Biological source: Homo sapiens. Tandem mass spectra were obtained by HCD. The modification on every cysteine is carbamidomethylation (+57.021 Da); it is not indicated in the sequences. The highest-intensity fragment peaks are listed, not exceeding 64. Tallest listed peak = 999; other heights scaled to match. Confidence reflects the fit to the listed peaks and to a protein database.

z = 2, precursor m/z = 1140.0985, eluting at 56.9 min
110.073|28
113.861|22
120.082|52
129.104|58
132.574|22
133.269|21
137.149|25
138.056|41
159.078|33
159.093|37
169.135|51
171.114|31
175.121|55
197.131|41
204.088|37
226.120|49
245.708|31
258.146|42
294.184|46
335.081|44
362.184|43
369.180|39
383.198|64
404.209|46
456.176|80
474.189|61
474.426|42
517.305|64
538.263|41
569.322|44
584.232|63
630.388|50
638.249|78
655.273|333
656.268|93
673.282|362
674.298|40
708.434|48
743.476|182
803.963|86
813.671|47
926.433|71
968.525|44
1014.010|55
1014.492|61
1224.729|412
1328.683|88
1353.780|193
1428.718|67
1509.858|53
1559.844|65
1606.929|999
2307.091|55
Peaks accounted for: 517.305 y4 | 630.388 y5 +L | 743.476 y6 +L | 1224.729 y11 | 1353.780 y12 +E | 1509.858 y14 +GV | 1606.929 y15 +P | 803.963 y15++ | 159.078 b2 +TG | 474.189 b5 +EAD | 673.282 b7 +QA | 926.433 b10 +PGV | 129.104 y1-H2O | 258.146 y2-H2O | 456.176 b5-H2O | 584.232 b6-H2O | 655.273 b7-H2O | 656.268 b7-NH3 | 226.120 APG internal | 383.198 PGVE internal
Interpretation: TGEADQAPGVEPGDIVLLLQEK, 90%
Modifications: none
Chemical formula: C99H163N25O36
Monoisotopic mass: 2278.1693 Da
Precursor mass error: +5.8 ppm
Matched intensity: 69%
Cleavages seen: 9 of 21
Precursor neutral mass: 2278.182 Da
Residues whose order the peaks leave open: T1-G2, E3-D5, Q6-A7, G9-V10, P12-V16, L19-K22